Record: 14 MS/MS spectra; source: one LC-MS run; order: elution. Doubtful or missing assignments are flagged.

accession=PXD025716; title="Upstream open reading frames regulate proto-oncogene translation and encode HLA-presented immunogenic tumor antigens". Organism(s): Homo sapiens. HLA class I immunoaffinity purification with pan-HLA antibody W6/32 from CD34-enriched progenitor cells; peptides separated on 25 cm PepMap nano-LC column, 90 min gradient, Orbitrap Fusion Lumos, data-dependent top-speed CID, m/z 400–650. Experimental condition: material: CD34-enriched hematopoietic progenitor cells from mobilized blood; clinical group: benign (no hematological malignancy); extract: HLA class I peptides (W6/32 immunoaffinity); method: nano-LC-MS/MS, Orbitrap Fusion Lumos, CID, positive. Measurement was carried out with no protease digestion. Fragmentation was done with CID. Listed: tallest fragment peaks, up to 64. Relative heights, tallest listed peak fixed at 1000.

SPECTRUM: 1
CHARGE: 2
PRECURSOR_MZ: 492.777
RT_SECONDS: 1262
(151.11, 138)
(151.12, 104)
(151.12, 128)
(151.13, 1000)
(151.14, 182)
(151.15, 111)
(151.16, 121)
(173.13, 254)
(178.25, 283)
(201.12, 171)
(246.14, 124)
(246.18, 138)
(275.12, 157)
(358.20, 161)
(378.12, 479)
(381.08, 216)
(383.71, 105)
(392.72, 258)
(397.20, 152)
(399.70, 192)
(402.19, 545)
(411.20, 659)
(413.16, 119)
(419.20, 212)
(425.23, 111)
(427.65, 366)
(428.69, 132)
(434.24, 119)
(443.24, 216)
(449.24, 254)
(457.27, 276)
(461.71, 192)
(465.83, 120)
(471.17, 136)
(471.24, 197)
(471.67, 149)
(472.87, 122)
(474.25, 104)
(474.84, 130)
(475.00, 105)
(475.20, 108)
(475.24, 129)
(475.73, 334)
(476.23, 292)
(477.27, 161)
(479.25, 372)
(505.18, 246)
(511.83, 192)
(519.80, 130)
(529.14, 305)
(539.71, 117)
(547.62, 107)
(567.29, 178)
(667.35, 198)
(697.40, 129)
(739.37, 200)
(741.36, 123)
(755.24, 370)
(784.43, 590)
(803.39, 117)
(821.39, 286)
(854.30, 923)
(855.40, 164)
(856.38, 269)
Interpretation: SLSNSLHKV
Reliability: almost certain, 99%
Alternatives: none found
Cleavages seen: 5 of 8
Peaks accounted for: 246.18: y2; 697.40: y6; 784.43: y7; 392.72: y7^2+; 201.12: b2; 402.19: b4; 739.37: b7; 434.24: b8^2+; 383.71: y7-H2O^2+; 425.23: b8-H2O^2+; 173.13: a2

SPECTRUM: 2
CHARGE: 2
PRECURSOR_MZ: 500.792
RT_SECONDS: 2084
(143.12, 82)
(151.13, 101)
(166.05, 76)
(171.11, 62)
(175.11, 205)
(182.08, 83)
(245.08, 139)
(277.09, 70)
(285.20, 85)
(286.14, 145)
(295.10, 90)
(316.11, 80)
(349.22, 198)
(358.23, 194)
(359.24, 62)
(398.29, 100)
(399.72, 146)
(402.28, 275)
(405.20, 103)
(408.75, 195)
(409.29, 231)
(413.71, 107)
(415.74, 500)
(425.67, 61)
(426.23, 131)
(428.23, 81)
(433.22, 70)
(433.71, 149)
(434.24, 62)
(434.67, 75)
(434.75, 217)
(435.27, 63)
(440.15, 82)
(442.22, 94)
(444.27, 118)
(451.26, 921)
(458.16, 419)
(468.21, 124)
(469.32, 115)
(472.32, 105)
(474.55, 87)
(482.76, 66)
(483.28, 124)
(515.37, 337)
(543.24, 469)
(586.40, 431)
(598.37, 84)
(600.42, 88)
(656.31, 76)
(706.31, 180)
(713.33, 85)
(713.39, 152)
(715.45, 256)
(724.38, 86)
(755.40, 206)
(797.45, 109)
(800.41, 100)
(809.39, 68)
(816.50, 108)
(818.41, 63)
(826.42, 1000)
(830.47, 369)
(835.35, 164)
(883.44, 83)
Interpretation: GLDEAIRKV
Reliability: almost certain, 99%
Alternatives: none found
Cleavages seen: 6 of 8
Peaks accounted for: 402.28: y3; 515.37: y4; 586.40: y5; 715.45: y6; 358.23: y6^2+; 830.47: y7; 415.74: y7^2+; 171.11: b2; 286.14: b3; 755.40: b7; 349.22: y6-H2O^2+; 468.21: b5-H2O; 143.12: a2; 316.11: internal DEA; 398.29: internal IRK; 469.32: internal AIRK
Another precursor seems to contribute: YLHNQGIGV, charge 2, m/z 500.76; its peaks: 175.11: y2; 656.31: b5; 713.33: b6; 826.42: b7; 883.44: b8

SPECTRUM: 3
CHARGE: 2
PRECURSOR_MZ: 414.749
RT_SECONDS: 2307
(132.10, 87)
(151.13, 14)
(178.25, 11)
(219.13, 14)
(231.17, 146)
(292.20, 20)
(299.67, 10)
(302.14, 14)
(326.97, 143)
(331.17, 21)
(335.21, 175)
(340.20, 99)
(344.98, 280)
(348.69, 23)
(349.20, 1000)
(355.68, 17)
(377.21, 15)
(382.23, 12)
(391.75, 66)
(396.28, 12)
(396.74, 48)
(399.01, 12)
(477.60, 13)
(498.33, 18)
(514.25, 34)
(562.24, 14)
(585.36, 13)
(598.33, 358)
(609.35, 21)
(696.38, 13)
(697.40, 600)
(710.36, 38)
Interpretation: SRSPGLVL
Reliability: almost certain, 98%
Alternatives: none found
Cleavages seen: 4 of 7
Peaks accounted for: 132.10: y1; 231.17: y2; 498.33: y5; 585.36: y6; 331.17: b3; 598.33: b6; 299.67: b6^2+; 697.40: b7; 349.20: b7^2+; 340.20: b7-H2O^2+

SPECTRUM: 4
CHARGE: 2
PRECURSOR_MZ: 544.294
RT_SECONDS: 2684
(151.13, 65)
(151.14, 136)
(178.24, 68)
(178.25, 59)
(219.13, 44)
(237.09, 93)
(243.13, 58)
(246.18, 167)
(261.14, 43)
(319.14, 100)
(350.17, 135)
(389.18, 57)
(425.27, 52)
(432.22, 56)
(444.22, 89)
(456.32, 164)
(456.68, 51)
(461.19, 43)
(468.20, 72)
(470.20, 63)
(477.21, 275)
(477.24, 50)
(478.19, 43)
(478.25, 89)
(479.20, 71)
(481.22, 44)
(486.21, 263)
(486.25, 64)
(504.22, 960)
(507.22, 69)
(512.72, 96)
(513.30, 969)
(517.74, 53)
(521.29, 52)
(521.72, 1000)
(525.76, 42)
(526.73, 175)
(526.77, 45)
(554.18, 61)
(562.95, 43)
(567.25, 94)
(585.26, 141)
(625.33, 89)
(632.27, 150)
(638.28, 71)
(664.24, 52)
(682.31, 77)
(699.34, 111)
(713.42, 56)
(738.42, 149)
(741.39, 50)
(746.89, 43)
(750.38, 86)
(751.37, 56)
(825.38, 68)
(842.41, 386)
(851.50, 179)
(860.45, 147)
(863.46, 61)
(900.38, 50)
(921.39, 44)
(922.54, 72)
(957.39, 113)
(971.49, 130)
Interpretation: PREIEILAM[+15.9949]
Reliability: more likely than not, 80%
Alternatives: NLM[+15.9949]EQPIKV (less likely, 5%); anything else (less likely, 15%)
Another sequence also explains some of the peaks.
Peaks accounted for for the leading candidate: 237.09: y2; 350.17: y3; 625.33: b5; 738.42: b6; 851.50: b7; 922.54: b8

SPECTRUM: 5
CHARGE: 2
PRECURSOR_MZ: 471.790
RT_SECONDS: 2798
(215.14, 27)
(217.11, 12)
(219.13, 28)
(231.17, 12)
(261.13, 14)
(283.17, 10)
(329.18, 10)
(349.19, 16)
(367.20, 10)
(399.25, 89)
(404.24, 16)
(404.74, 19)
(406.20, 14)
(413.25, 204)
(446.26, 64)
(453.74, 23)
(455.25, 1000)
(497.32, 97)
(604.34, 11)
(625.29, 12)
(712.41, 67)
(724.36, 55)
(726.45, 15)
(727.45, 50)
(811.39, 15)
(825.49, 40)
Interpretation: NRLISQIV
Reliability: more likely than not, 80%
Alternatives: LVRQSQLV (less likely, 5%); anything else (less likely, 15%)
Another sequence also explains some of the peaks.
Peaks accounted for for the leading candidate: 231.17: y2; 446.26: y4; 497.32: b4; 712.41: b6; 825.49: b7; 413.25: b7^2+; 404.24: b7-H2O^2+; 404.74: b7-NH3^2+; 329.18: internal ISQ

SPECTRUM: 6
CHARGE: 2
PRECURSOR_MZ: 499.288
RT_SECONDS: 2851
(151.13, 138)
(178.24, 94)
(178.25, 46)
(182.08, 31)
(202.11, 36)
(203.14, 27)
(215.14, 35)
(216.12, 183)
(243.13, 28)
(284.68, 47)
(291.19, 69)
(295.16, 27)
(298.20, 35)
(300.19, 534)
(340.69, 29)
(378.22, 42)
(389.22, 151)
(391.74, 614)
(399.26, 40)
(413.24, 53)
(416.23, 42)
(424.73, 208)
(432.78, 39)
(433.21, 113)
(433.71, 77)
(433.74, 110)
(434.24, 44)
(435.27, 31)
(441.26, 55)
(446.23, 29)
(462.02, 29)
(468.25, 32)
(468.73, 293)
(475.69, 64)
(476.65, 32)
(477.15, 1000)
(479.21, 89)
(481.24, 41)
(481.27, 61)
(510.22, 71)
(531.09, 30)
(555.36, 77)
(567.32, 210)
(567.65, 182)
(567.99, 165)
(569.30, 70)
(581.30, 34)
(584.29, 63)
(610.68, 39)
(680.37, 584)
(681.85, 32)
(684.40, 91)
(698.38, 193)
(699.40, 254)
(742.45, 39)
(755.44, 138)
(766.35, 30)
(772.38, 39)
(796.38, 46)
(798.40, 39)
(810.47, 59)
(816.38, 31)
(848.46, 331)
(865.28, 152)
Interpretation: ELAERVPAI
Reliability: almost certain, 99%
Alternatives: none found
Cleavages seen: 6 of 8
Peaks accounted for: 203.14: y2; 300.19: y3; 399.26: y4; 555.36: y5; 684.40: y6; 755.44: y7; 378.22: y7^2+; 243.13: b2; 698.38: b6; 581.30: b5-H2O; 680.37: b6-H2O; 340.69: b6-H2O^2+; 389.22: b7-H2O^2+; 848.46: b8-H2O; 424.73: b8-H2O^2+; 215.14: a2

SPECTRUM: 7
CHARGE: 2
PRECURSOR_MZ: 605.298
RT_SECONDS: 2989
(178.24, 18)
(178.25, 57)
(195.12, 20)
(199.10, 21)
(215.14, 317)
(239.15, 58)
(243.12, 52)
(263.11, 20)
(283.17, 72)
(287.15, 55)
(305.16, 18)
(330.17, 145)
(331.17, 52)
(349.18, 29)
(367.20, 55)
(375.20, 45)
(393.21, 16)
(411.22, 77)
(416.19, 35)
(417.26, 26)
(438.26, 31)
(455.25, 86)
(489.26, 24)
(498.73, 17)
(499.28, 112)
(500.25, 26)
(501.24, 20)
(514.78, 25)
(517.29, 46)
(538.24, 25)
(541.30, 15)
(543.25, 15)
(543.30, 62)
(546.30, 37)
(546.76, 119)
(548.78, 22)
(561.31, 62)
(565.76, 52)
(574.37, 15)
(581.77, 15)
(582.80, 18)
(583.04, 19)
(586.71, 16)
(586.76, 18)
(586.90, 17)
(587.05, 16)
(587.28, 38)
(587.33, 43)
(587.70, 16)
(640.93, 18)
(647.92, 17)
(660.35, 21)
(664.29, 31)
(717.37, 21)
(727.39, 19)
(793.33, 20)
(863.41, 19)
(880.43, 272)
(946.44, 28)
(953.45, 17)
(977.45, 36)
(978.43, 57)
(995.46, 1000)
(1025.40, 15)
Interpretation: RIFENGYDPV
Reliability: almost certain, 99%
Alternatives: none found
Cleavages seen: 7 of 9
Peaks accounted for: 215.14: y2; 330.17: y3; 664.29: y6; 793.33: y7; 417.26: b3; 546.30: b4; 660.35: b5; 717.37: b6; 880.43: b7; 995.46: b8; 546.76: b9^2+; 863.41: b7-NH3; 977.45: b8-H2O; 978.43: b8-NH3; 538.24: b9-NH3^2+

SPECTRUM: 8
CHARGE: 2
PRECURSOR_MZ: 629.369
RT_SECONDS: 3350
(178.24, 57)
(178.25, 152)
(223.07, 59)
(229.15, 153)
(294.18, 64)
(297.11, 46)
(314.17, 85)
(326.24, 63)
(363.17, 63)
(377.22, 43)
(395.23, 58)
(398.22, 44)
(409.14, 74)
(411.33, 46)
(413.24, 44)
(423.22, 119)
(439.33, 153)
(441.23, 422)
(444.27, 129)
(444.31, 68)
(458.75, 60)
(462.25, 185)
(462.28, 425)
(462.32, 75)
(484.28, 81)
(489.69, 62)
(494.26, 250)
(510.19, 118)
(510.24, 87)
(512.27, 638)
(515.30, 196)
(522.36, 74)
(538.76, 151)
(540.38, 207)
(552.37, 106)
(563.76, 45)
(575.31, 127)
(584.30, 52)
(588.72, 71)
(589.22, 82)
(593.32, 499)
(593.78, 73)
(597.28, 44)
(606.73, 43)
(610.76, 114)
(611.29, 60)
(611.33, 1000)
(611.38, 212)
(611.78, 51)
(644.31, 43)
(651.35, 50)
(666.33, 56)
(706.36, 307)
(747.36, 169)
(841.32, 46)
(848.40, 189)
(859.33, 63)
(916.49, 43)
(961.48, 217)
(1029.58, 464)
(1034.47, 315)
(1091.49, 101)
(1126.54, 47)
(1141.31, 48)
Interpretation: SREHPVPLLPI
Reliability: highly likely, 90%
Alternatives: none found
Cleavages seen: 4 of 10
Peaks accounted for: 229.15: y2; 552.37: y5; 510.24: b4; 706.36: b6; 916.49: b8; 458.75: b8^2+; 1029.58: b9; 515.30: b9^2+
Another precursor seems to contribute: FLHWYTGEGM[+15.9949], charge 2, m/z 628.77; its peaks: 223.07: y2; 398.22: b3; 409.14: y4; 510.19: y5; 584.30: b4; 747.36: b5; 848.40: b6; 859.33: y7; 1034.47: b8; 1091.49: b9

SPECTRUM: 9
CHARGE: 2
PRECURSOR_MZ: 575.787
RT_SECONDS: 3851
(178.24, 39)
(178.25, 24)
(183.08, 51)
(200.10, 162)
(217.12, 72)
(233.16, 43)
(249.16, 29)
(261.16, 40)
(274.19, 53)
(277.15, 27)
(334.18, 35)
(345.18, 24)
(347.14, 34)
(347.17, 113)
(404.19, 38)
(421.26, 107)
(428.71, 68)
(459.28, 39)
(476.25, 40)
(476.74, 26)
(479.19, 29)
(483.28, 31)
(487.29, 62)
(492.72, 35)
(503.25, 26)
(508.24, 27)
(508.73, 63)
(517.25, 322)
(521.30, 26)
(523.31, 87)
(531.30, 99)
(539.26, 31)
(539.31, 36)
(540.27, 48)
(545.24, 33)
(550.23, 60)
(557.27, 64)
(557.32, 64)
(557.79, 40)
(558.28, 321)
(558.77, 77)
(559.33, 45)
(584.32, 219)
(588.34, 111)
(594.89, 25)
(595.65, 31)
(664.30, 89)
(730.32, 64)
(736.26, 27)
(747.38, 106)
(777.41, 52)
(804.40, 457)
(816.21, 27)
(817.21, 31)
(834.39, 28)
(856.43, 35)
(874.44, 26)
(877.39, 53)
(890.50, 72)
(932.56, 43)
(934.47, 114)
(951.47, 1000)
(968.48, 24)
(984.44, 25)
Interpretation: AQFGYYFRV
Reliability: almost certain, 99%
Alternatives: none found
Cleavages seen: 8 of 8
Peaks accounted for: 274.19: y2; 421.26: y3; 584.32: y4; 747.38: y5; 804.40: y6; 951.47: y7; 540.27: y8^2+; 200.10: b2; 347.17: b3; 404.19: b4; 730.32: b6; 877.39: b7; 517.25: b8^2+; 183.08: b2-NH3; 550.23: b5-NH3; 508.24: b8-H2O^2+; 508.73: b8-NH3^2+

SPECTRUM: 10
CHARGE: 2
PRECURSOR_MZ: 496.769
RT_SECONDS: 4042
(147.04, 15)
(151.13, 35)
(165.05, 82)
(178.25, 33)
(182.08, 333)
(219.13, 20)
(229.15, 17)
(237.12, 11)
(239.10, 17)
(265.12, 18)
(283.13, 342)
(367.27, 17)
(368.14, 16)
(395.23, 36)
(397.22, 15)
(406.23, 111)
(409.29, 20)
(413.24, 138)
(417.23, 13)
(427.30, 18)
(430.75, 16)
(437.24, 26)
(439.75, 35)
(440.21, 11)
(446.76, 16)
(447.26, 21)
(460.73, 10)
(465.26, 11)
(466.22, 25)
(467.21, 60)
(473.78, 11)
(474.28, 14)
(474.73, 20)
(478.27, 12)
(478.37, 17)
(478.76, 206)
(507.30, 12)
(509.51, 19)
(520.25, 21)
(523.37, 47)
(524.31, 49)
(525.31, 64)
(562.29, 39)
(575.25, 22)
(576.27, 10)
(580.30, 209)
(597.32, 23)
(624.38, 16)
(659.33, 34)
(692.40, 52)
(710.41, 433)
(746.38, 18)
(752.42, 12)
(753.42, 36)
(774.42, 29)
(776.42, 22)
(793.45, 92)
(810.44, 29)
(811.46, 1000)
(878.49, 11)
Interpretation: TPTLPSITY
Reliability: almost certain, 98%
Alternatives: none found
Cleavages seen: 4 of 8
Peaks accounted for: 182.08: y1; 283.13: y2; 580.30: y5; 413.24: b4; 597.32: b6; 710.41: b7; 811.46: b8; 265.12: y2-H2O; 562.29: y5-H2O; 776.42: y7-H2O; 395.23: b4-H2O; 692.40: b7-H2O; 793.45: b8-H2O

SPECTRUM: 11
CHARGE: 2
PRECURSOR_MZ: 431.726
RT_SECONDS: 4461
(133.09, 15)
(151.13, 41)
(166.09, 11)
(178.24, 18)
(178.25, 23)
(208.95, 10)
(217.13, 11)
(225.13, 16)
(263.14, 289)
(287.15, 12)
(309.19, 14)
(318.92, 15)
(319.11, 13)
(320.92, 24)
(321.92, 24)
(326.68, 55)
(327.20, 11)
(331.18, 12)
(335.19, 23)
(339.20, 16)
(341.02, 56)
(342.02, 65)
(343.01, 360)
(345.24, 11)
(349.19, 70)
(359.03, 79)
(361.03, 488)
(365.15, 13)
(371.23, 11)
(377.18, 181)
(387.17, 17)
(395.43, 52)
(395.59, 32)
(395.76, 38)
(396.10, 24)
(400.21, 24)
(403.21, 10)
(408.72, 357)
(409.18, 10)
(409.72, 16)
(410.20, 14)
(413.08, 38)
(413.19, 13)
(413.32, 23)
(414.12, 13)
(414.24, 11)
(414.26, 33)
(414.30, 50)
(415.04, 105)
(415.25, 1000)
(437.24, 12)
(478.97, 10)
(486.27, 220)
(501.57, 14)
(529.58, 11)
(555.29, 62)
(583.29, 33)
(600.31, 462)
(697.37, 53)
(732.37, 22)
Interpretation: PFGALNPF
Reliability: less likely, 35%
Alternatives: FPLGANPF (less likely, 20%); anything else (about even, 45%)
Another sequence also explains some of the peaks.
Peaks accounted for for the leading candidate: 166.09: y1; 263.14: y2; 377.18: y3; 486.27: b5; 600.31: b6; 697.37: b7; 583.29: b6-NH3; 217.13: a2

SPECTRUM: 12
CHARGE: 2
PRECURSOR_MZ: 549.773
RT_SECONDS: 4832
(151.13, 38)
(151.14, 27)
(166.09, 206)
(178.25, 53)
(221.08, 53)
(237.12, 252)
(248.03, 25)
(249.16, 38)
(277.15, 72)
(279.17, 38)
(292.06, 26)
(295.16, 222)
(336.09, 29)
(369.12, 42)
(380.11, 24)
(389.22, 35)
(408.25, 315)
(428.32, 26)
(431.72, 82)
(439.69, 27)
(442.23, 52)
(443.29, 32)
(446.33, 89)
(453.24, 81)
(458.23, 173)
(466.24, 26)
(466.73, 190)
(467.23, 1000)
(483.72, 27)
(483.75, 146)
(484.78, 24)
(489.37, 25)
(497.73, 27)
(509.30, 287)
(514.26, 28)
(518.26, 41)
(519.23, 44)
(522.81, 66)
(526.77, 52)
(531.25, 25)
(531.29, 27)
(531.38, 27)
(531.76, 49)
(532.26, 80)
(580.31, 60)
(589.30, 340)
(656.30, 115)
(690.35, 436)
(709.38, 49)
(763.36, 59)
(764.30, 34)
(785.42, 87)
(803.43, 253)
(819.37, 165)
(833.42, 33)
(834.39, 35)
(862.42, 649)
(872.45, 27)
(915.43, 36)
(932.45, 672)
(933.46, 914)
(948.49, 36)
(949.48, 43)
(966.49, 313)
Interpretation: FHSFPFVAF
Reliability: almost certain, 99%
Alternatives: none found
Cleavages seen: 4 of 8
Peaks accounted for: 166.09: y1; 237.12: y2; 580.31: y5; 519.23: b4; 763.36: b6; 862.42: b7; 431.72: b7^2+; 933.46: b8; 467.23: b8^2+; 458.23: b8-H2O^2+
Another precursor seems to contribute: FPPEANYLF, charge 2, m/z 549.27; its peaks: 279.17: y2; 442.23: y3; 656.30: b6; 819.37: b7; 932.45: b8

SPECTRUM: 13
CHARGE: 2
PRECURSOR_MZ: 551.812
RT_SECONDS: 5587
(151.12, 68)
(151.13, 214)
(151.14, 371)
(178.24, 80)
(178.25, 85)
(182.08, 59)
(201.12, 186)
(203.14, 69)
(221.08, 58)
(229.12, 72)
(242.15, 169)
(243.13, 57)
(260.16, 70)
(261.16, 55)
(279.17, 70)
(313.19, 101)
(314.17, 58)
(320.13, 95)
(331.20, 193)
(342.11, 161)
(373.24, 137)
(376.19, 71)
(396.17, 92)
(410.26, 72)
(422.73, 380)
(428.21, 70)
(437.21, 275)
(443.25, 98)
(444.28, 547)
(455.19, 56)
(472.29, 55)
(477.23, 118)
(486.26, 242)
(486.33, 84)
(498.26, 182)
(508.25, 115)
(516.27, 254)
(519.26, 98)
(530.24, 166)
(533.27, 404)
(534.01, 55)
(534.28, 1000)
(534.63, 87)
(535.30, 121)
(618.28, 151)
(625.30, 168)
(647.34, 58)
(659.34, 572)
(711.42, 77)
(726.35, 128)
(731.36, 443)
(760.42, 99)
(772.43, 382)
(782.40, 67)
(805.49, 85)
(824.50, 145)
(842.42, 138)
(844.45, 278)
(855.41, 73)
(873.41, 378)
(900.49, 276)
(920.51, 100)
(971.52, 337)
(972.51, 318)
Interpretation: LLMDSVIQAL
Reliability: highly likely, 90%
Alternatives: none found
Cleavages seen: 4 of 9
Peaks accounted for: 203.14: y2; 331.20: y3; 444.28: y4; 659.34: b6; 772.43: b7; 900.49: b8; 971.52: b9; 313.19: y3-H2O; 314.17: y3-NH3; 972.51: y9-NH3
Another precursor seems to contribute: M[+15.9949]LDEILLQL, charge 2, m/z 552.30; its peaks: 260.16: y2; 373.24: y3; 486.33: y4; 618.28: b5; 731.36: b6; 844.45: b7

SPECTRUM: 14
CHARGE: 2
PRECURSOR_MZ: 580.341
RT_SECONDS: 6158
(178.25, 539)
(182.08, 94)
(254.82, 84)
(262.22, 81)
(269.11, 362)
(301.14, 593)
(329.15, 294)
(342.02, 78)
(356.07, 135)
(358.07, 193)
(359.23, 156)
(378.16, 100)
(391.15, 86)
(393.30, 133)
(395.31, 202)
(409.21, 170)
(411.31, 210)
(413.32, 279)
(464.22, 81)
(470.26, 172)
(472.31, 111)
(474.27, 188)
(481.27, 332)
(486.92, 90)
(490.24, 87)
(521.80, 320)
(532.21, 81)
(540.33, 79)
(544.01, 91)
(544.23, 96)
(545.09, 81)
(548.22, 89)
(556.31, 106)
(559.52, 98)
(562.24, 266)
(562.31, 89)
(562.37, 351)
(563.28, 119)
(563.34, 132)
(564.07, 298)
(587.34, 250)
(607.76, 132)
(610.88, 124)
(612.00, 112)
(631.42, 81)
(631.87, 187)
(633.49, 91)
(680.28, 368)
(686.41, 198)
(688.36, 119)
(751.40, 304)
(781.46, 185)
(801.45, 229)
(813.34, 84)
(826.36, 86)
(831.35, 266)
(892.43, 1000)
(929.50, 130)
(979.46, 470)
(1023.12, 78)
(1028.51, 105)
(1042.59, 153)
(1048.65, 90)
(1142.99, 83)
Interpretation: FLNVVDIAGLV
Reliability: highly likely, 90%
Alternatives: none found
Cleavages seen: 6 of 10
Peaks accounted for: 359.23: y4; 472.31: y5; 587.34: y6; 686.41: y7; 474.27: b4; 688.36: b6; 801.45: b7; 929.50: b9; 1042.59: b10; 556.31: b5-NH3